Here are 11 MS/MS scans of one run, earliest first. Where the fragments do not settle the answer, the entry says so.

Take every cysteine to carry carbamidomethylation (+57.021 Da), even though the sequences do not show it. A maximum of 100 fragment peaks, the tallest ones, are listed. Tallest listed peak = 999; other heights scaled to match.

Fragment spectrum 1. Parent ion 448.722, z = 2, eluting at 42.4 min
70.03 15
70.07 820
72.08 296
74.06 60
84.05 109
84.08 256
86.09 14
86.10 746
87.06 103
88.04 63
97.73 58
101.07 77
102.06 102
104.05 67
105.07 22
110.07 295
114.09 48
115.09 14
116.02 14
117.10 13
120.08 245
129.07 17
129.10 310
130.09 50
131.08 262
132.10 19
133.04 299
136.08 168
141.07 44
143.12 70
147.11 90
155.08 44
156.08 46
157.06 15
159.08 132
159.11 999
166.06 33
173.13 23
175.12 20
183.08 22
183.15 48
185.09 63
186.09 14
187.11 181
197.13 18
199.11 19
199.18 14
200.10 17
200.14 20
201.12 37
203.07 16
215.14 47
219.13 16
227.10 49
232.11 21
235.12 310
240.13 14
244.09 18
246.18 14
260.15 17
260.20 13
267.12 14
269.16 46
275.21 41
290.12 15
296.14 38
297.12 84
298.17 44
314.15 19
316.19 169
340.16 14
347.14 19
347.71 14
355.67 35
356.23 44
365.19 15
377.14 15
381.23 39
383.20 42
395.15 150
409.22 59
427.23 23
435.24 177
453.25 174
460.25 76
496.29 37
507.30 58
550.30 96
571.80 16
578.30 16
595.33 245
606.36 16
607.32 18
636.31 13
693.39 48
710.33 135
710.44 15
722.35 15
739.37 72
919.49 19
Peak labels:
132.10 y1
219.13 y2
316.19 y3
453.25 y4
550.30 y5
710.33 y6
355.67 y6++
187.11 b2
347.14 b3
114.09 y1-H2O
201.12 y2-H2O
435.24 y4-H2O
159.11 a2
185.09 internal PS
235.12 internal PH
395.15 internal CPH
70.07 Imm-P
72.08 Imm-V
86.10 Imm-L/I
110.07 Imm-H
133.04 Imm-C(cam)
Best hit: SVCPHPSI
Certainty: 80%
Runners-up: something else, probability 20%

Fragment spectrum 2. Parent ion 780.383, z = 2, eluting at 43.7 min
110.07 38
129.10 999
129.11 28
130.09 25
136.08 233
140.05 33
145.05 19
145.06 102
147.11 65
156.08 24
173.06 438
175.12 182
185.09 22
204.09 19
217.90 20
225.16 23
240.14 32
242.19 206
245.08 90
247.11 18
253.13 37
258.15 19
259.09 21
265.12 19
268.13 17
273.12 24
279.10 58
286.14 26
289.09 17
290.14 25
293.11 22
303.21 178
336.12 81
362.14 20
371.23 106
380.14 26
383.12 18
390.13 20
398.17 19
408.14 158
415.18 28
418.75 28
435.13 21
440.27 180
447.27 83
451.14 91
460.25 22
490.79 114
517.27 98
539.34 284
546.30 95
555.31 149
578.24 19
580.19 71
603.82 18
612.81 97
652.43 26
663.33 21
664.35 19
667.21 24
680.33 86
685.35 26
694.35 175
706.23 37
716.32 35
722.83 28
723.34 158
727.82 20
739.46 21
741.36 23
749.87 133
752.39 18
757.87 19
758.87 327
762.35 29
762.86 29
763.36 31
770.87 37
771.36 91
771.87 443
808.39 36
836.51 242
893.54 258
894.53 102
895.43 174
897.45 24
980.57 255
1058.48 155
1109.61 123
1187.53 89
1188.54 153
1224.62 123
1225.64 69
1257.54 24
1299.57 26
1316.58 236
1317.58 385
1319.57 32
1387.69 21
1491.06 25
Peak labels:
175.12 y1
290.14 y2
460.25 y4
517.27 y5
680.33 y6
808.39 y7
895.43 y8
1058.48 y9
1187.53 y10
1316.58 y11
722.83 y12++
242.19 b2
371.23 b3
663.33 b5
273.12 y2-NH3
1299.57 y11-NH3
225.16 b2-NH3
770.87 precursor-NH3++
129.11 Imm-R
136.08 Imm-Y
1317.58 y11 isotope
Best hit: LKEEYSQYGAVDR picked at isotope +2
Certainty: 90%

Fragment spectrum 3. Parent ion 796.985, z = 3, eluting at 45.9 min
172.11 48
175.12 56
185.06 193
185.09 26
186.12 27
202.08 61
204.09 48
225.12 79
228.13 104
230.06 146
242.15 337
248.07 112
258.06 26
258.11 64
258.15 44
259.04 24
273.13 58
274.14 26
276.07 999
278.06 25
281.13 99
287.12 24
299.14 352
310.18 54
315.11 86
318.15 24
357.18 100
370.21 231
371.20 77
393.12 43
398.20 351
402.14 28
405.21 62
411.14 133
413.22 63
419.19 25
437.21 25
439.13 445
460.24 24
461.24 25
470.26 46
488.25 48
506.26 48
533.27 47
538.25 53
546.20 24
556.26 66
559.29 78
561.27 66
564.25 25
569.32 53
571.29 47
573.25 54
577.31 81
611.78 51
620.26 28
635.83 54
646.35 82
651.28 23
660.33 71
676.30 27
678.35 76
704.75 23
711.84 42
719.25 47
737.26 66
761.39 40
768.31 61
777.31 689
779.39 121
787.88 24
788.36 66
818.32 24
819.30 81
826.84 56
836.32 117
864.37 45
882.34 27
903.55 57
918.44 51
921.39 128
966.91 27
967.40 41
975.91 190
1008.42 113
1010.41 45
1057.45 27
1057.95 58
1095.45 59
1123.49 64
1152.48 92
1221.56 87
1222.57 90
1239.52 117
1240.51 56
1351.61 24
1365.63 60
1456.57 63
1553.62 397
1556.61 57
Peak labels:
413.22 y3
573.25 y4
864.37 y7
921.39 y8
1008.42 y9
1095.45 y10
1152.48 y11
1239.52 y12
620.26 y12++
1456.57 y14
1553.62 y15
777.31 y15++
826.84 y16++
975.91 y19++
1057.45 y20++
276.07 b2
439.13 b3
737.26 b6
836.32 b7
258.15 y2-H2O
768.31 y15-H2O++
966.91 y19-H2O++
967.40 y19-NH3++
258.06 b2-H2O
719.25 b6-H2O
818.32 b7-H2O
819.30 b7-NH3
248.07 a2
411.14 a3
185.09 internal PS
202.08 internal SN
281.13 internal PSN-H2O
299.14 internal PSN
398.20 internal PSNV
402.14 internal PGCS
546.20 internal PGCSGS
1057.95 y20++ isotope
Best hit: CDYPSNVPGCSGSSGSGFCHEK
Certainty: 99%

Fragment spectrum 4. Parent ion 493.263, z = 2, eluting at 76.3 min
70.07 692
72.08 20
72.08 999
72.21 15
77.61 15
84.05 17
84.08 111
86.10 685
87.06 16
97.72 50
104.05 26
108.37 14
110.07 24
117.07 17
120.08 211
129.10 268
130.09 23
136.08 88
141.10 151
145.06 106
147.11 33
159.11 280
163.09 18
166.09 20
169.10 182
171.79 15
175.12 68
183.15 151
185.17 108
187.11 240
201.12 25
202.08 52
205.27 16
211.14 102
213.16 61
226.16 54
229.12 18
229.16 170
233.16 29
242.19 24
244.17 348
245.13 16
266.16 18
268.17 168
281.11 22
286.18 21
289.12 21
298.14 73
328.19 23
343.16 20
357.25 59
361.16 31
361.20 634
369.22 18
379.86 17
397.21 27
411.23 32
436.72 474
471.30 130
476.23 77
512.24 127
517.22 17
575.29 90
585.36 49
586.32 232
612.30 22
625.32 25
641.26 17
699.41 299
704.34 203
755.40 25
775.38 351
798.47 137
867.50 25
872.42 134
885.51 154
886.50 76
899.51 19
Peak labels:
175.12 y1
361.20 y2
476.23 y3
575.29 y4
704.34 y5
775.38 y6
436.72 y7++
211.14 b2
411.23 b4
625.32 b6
183.15 a2
141.10 internal PA-CO
169.10 internal PA
201.12 internal EV-CO
229.12 internal EV
298.14 internal PAE
397.21 internal PAEV
512.24 internal PAEVD
70.07 Imm-P
72.08 Imm-V
84.05 Imm-E-H2O
86.10 Imm-L/I
Best hit: LPAEVDWR
Certainty: 99%

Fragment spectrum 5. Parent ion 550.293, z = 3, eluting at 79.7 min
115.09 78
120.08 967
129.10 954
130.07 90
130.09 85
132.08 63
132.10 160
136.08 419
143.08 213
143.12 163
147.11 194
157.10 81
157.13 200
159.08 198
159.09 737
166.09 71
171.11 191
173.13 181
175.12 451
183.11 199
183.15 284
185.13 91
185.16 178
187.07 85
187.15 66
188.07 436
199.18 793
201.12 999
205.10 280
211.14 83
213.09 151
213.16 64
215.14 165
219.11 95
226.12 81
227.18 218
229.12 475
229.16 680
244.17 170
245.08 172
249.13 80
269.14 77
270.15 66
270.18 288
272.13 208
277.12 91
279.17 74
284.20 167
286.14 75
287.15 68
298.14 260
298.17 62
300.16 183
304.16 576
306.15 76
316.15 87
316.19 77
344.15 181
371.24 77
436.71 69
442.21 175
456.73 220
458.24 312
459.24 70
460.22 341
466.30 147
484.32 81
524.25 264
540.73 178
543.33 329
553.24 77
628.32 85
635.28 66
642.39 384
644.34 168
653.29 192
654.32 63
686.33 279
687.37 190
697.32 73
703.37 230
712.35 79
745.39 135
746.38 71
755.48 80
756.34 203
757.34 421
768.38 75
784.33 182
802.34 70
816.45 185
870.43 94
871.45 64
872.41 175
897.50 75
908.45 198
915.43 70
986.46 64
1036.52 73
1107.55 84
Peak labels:
175.12 y1
304.16 y2
644.34 y5
745.39 y6
908.45 y7
1036.52 y8
1107.55 y9
654.32 y11++
768.38 y13++
227.18 b2
199.18 a2
136.08 Imm-Y
Best hit: ILDSLAQYTPKDER
Certainty: 98%

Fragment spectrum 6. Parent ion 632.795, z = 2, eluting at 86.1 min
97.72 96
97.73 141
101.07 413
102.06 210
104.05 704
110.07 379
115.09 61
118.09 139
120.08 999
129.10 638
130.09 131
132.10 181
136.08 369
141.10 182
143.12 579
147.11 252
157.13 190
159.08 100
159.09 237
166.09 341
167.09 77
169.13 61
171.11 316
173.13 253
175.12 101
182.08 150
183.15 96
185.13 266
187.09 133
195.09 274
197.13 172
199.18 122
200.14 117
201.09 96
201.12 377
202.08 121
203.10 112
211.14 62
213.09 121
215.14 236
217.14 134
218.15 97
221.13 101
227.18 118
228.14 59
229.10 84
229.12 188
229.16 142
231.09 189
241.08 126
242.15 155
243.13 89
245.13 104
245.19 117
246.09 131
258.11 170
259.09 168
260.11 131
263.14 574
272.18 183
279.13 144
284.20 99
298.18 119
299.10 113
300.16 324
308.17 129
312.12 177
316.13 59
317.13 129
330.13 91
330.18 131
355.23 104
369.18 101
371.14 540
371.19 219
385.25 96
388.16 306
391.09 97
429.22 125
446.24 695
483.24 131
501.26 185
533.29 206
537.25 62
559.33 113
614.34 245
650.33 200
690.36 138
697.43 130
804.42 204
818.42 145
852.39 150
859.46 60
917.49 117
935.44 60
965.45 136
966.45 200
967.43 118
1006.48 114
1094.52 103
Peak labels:
147.11 y1
218.15 y2
446.24 y4
559.33 y5
690.36 y6
804.42 y7
935.44 y8
1006.48 y9
259.09 b2
330.13 b3
129.10 y1-H2O
130.09 y1-NH3
200.14 y2-H2O
201.12 y2-NH3
429.22 y4-NH3
241.08 b2-H2O
312.12 b3-H2O
102.06 a1
231.09 a2
317.13 internal AMN
104.05 Imm-M
Best hit: EEAMNMLPMAK
Certainty: 99%

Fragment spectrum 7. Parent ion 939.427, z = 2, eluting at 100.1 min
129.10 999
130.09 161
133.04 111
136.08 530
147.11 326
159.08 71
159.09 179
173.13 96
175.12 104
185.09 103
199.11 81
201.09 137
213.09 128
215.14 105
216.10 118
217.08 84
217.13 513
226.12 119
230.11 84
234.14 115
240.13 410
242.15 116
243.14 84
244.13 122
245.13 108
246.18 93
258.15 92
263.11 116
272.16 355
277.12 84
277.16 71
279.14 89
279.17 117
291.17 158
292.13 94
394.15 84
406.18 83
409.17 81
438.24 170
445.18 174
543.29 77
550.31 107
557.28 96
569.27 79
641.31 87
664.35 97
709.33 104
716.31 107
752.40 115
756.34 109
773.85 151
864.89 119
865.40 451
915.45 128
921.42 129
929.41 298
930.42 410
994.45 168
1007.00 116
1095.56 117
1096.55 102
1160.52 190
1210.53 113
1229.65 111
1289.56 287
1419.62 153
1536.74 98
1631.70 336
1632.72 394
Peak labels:
147.11 y1
234.14 y2
291.17 y3
438.24 y4
1160.52 y11
1289.56 y12
773.85 y14++
201.09 b2
716.31 b6
129.10 y1-H2O
130.09 y1-NH3
864.89 y16-H2O++
929.41 precursor-H2O++
292.13 internal FSG
159.09 Imm-W
865.40 y16-H2O++ isotope
Best hit: EAEKEEGGMFSGWFGSK picked at isotope +2
Certainty: 99%

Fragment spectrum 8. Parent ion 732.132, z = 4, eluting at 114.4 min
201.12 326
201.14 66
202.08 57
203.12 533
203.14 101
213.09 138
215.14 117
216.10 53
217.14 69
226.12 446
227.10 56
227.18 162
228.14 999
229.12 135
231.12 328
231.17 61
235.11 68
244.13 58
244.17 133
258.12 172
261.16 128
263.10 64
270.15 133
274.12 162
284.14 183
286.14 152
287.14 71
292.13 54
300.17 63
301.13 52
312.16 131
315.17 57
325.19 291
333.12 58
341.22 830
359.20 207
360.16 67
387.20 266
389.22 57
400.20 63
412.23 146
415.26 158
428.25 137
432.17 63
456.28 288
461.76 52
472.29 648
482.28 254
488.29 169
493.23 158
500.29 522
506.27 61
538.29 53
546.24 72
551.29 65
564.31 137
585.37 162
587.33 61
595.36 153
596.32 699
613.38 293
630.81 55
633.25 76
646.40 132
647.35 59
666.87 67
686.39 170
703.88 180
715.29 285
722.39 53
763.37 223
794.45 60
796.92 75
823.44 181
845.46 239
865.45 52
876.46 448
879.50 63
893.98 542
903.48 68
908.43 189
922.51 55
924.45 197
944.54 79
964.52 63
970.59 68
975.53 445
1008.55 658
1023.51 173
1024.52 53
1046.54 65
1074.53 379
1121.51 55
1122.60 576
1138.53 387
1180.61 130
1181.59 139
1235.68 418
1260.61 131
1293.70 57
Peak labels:
359.20 y3
472.29 y4
686.39 y6
823.44 y7
412.23 y7++
922.51 y8
461.76 y8++
1180.61 y10
1293.70 y11
647.35 y11++
703.88 y12++
796.92 y13++
845.46 y14++
893.98 y15++
596.32 y15+++
231.12 b2
538.29 b5
924.45 b9
1023.51 b10
1138.53 b11
228.14 y4-NH3++
1121.51 b11-NH3
203.12 a2
312.16 internal VDP
Best hit: MVIGHNNTGVDPPWLLEEVHVDIPSR picked at isotope +1
Certainty: 99%

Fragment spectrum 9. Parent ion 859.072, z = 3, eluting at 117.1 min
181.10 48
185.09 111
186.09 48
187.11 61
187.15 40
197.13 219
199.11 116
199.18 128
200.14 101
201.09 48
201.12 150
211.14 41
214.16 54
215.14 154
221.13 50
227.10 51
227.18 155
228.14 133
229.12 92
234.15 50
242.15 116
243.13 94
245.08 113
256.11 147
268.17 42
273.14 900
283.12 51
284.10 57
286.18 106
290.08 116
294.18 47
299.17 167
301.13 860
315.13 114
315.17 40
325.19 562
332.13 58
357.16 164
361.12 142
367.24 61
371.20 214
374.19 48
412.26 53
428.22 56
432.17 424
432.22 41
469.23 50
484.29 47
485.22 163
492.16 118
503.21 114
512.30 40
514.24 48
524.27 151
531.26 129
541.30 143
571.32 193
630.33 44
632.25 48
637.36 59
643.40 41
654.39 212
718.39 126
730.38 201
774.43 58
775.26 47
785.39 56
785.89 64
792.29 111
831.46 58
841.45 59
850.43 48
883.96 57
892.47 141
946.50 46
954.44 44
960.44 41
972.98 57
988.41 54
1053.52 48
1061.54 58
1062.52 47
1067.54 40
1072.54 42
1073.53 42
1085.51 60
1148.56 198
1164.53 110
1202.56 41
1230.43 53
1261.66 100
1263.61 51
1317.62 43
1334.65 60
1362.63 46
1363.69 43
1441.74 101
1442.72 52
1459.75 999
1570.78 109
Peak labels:
234.15 y2
371.20 y3
484.29 y4
571.32 y5
718.39 y6
946.50 y8
1061.54 y9
531.26 y9++
1148.56 y10
1261.66 y11
1459.75 y13
730.38 y13++
892.47 y16++
301.13 b2
432.17 b3
503.21 b4
632.25 b5
792.29 b6
988.41 b8
1441.74 y13-H2O
1442.72 y13-NH3
1570.78 y14-NH3
785.39 y14-H2O++
785.89 y14-NH3++
883.96 y16-NH3++
283.12 b2-H2O
284.10 b2-NH3
775.26 b6-NH3
273.14 a2
181.10 internal PT-H2O
187.15 internal TL-CO
197.13 internal PV
199.11 internal PT
200.14 internal VQ-CO
201.09 internal AE
201.12 internal LS
215.14 internal TL
228.14 internal VQ
229.12 internal DL
290.08 internal EC
325.19 internal PVQ
332.13 internal MAE
357.16 internal CPV
361.12 internal AEC
485.22 internal CPVQ
492.16 internal MAEC
Best hit: NWMAECPVQPTLSDDLFSLHSK
Certainty: 99%

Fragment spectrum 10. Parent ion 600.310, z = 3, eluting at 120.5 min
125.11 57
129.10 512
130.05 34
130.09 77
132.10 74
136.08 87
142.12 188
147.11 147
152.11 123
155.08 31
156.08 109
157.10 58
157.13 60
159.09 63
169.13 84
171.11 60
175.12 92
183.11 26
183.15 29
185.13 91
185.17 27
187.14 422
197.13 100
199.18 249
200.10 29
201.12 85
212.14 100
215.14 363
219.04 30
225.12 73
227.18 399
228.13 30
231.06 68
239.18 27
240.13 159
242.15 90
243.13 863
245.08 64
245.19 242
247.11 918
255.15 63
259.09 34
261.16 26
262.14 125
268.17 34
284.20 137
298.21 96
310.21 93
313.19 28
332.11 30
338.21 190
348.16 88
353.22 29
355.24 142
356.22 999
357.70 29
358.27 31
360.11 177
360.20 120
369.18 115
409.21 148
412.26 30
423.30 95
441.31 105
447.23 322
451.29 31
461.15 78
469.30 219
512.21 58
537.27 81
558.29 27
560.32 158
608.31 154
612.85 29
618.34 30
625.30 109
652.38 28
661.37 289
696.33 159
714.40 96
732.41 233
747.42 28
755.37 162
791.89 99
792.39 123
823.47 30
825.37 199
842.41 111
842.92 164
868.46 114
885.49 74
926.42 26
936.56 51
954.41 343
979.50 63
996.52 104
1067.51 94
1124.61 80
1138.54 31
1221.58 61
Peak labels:
147.11 y1
262.14 y2
409.21 y3
537.27 y4
608.31 y5
755.37 y6
868.46 y7
996.52 y8
1124.61 y9
791.89 y13++
842.41 y14++
215.14 b2
129.10 y1-H2O
130.09 y1-NH3
979.50 y8-NH3
197.13 b2-H2O
187.14 a2
792.39 y13++ isotope
842.92 y14++ isotope
Best hit: LTDDEVKQLFAQFDK picked at isotope +2
Certainty: 90%

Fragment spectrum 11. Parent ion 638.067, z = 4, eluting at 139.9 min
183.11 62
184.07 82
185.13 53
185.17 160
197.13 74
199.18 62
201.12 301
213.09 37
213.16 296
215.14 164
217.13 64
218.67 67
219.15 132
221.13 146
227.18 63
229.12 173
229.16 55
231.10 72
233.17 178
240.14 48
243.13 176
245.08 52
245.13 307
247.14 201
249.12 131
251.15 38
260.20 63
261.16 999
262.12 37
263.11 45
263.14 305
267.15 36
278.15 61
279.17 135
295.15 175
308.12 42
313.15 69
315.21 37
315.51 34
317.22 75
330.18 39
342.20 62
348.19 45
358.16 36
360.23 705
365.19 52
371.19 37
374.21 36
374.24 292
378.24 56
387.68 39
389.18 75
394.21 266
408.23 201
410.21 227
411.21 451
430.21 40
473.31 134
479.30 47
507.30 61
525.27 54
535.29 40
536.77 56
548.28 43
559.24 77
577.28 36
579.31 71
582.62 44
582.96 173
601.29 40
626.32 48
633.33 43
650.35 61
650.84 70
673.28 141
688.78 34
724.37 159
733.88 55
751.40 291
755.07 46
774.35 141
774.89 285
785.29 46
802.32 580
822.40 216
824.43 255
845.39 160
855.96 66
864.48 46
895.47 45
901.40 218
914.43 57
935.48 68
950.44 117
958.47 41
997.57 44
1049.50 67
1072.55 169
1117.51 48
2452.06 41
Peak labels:
278.15 y2
365.19 y3
535.29 y5
822.40 y8
935.48 y9
1072.55 y10
536.77 y10++
601.29 y11++
650.84 y12++
724.37 y13++
774.89 y14++
824.43 y15++
559.24 b5
673.28 b6
802.32 b7
901.40 b8
240.14 b2-H2O
785.29 b7-NH3
330.18 internal VTF-H2O
348.19 internal VTF
389.18 internal GLSM
Best hit: KEADDNEVVTFVEHLASEGLSMK picked at isotope +1
Certainty: 99%

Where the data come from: Sample from Nematostella vectensis. Digestion of the proteins employed trypsin. Which instrument and fragmentation? Q Exactive and HCD.